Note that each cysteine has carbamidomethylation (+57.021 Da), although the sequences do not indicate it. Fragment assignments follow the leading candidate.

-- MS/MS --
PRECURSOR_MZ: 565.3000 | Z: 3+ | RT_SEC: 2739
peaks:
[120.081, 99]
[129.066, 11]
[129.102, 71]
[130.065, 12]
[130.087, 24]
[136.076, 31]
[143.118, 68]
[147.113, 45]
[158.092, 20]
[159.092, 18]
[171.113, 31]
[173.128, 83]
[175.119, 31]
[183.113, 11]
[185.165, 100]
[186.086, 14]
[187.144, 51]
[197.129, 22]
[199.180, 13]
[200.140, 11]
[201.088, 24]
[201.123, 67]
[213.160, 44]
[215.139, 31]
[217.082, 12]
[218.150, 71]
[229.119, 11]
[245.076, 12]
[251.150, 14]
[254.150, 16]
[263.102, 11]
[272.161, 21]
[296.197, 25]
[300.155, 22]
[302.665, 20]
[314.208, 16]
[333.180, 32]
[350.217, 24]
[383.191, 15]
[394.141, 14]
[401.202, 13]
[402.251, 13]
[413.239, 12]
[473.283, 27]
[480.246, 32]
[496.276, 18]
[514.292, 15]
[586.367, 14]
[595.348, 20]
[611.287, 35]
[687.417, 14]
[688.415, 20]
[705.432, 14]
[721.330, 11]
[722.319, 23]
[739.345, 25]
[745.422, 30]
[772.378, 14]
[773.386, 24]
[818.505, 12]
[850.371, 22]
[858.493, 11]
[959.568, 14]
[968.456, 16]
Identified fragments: y1 +K 147.113; y2 +A 218.150; y3 +D 333.180; y4 +F 480.246; y5 +M 611.287; y6 +Q 739.345; y8 +TQ 968.456; b2 +VL 213.160; b3 +T 314.208; y1-H2O 129.102; y1-NH3 130.087; y2-H2O 200.140; y2-NH3 201.123; y6-H2O 721.330; y6-NH3 722.319; y7-NH3 850.371; b3-H2O 296.197; b6-H2O 595.348; a2 185.165; int. VA-CO 143.118; int. VA 171.113; int. LT-CO 187.144; int. LT-H2O 197.129; int. AE 201.088; int. LT 215.139; int. TVA-H2O 254.150; int. FD 263.102; int. TVA 272.161; int. VAE 300.155; int. MFD 394.141; int. TVAE 401.202; int. VAEL 413.239; Imm-F 120.081
Peptide: VLTVAELTQQMFDAK (firm)
PTMs: none; Formula: C75H124N18O24S; Theoretical neutral mass: 1692.8757 Da; Precursor error: +1.5 ppm; Matched intensity: 66%; Backbone bonds with an ion: 9 of 14; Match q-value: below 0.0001

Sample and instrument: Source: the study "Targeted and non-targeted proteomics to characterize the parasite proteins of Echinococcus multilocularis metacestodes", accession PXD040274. Taxonomy: Echinococcus multilocularis. Sample details: material: metacestode vesicle tissue; method: nanoLC C18, Q Exactive, data-dependent label-free. Proteolysis: trypsin. Fragmentation type: HCD.